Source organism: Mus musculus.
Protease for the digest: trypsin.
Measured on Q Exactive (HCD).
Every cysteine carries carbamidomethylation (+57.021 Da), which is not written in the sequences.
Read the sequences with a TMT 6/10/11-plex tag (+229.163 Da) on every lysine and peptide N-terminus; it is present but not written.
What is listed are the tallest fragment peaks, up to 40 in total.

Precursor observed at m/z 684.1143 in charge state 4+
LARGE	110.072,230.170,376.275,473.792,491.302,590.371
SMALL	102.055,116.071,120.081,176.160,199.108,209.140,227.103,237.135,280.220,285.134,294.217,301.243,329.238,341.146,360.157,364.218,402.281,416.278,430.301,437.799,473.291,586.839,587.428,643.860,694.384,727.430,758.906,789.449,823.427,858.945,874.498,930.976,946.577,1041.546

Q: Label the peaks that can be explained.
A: 376.275 (y1 +K); 491.302 (y2 +D); 590.371 (y3 +V); 727.430 (y4 +H); 364.218 (y4++); 874.498 (y5 +F); 587.428 (b1 +K); 294.217 (b1++); 416.278 (b3++ +PF); 946.577 (b4 +D); 473.792 (b4++); 586.839 (b6++ +PE); 643.860 (b7++ +N); 694.384 (b8++ +T); 758.906 (b9++ +E); 823.427 (b10++ +E); 858.945 (b11++ +A); 473.291 (y2-H2O); 199.108 (internal PE-CO); 209.140 (internal HV-CO); 227.103 (internal PE); 237.135 (internal HV); 285.134 (internal FH); 341.146 (internal PEN); 360.157 (internal PFD); 102.055 (immonium E); 110.072 (immonium H); 120.081 (immonium F); 230.170 (cleaved tag)

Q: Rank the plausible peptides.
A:
- KPFDPENTEEAE(me)FHVDK	90%

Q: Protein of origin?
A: Alpha-1-antitrypsin 1-2 (Serpina1b, P22599), residues 214 to 230.

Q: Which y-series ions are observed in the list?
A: y1, y2, y3, y4 and y5.